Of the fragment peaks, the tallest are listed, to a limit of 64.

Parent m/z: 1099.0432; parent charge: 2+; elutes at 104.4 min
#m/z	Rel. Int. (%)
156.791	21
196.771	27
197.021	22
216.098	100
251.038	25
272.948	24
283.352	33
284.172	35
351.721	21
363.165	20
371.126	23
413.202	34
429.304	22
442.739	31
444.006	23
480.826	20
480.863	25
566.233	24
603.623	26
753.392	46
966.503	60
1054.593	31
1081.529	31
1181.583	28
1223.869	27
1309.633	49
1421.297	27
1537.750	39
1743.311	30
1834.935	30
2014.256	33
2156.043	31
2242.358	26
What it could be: {"SQFPSLDIEVDGGVGPDSIHK": "90%"}
Mods: none; Elemental formula: C96H149N25O34; Calculated mass: 2196.0699 Da; Share of listed intensity explained: 42%; Bond coverage: 8 of 20; Neutral mass: 2196.072 Da
Peak annotations:
ion	m/z
y2	284.172
y7	753.392
y10	966.503
y11	1081.529
y13	1309.633
y15	1537.750
y18	1834.935
b2	216.098
b3	363.165
PSLD internal	413.202

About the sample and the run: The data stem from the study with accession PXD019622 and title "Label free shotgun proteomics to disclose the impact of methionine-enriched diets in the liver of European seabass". Origin (species): Dicentrarchus labrax. Conditions of this sample: material: liver; time: 85 days of feeding. Peptides were generated by digestion with trypsin. The instrument in this experiment was Q Exactive.